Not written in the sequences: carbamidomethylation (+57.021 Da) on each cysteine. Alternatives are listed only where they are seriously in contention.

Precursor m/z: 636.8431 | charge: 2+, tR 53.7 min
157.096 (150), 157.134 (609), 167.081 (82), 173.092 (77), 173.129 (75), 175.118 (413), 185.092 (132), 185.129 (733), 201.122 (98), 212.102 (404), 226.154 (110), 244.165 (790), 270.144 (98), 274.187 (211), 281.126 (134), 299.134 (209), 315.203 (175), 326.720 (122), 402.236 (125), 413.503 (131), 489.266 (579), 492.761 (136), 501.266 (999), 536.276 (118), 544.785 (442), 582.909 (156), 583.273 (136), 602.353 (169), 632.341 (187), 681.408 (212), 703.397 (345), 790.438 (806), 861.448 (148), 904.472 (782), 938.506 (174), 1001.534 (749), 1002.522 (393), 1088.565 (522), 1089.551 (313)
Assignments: 501.266 y10++; 790.438 y8; 244.165 y2; 904.472 y9; 1001.534 y10; 185.129 b2; 157.134 a2; 489.266 y5; 1088.565 y11; 544.785 y11++; 212.102 PN internal; 703.397 y7; 299.134 SPN internal; 315.203 y3; 602.353 y6; 157.096 SP-CO internal; 492.761 y10-NH3++; 281.126 SPN-H2O internal; 185.092 SP internal; 402.236 y4; 536.276 y11-NH3++; 226.154 y2-H2O; 201.122 LS internal; 167.081 SP-H2O internal; 173.129 LS-CO internal
ID: ALSPNSTISSAPK
Confidence in the match: confident
Elemental formula: C54H93N15O20 | Calculated mass: 1271.6721 Da | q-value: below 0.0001 | Precursor neutral mass: 1271.672 Da | Residues the ladder does not order: A1-L2, P12-K13

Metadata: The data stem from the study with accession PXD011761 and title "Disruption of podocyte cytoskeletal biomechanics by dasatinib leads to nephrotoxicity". The sample analysed here came from Mus musculus. Sample details: strain: conditionally immortalized mouse podocyte line; material: differentiated podocytes (cultured cells); treatment: dasatinib; dose: 2 µM; time: 1 h treatment; extract: phosphotyrosine immunoprecipitation, in-gel trypsin digest. Proteolysis was carried out with trypsin. MS/MS acquired on Q Exactive.